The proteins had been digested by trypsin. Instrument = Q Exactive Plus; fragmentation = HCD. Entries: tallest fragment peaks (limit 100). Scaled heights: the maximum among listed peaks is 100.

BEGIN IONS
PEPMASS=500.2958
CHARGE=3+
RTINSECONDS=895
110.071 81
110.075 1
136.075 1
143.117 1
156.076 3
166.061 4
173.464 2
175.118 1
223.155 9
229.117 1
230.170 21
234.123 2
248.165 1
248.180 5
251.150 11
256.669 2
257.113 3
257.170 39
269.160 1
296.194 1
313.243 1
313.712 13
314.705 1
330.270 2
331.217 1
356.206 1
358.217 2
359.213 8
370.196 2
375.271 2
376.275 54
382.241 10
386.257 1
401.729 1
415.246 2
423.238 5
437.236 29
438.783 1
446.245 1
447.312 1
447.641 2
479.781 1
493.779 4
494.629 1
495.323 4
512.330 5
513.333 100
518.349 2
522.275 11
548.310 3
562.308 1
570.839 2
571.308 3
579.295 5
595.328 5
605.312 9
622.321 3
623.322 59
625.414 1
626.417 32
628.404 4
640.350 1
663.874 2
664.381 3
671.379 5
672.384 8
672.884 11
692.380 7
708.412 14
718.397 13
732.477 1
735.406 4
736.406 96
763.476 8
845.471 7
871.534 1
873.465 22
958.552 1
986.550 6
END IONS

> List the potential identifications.
#1 (tmt)-EYTIHLHK(tmt), very high, 99%

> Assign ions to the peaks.
110.071 (imm H) | 136.075 (imm Y) | 223.155 (int IH-CO) | 230.170 (cleaved tag) | 251.150 (int IH) | 257.170 (y2++) | 313.712 (y3++) | 331.217 (a1) | 359.213 (b1) | 376.275 (y1) | 382.241 (y4++) | 437.236 (b5++) | 438.783 (y5++) | 493.779 (b6++) | 495.323 (y2-H2O) | 513.333 (y2) | 522.275 (b2) | 562.308 (b7++) | 570.839 (y7++) | 595.328 (a3) | 605.312 (b3-H2O) | 623.322 (b3) | 626.417 (y3) | 708.412 (a4) | 718.397 (b4-H2O) | 736.406 (b4) | 763.476 (y4) | 845.471 (a5) | 873.465 (b5) | 958.552 (a6) | 986.550 (b6)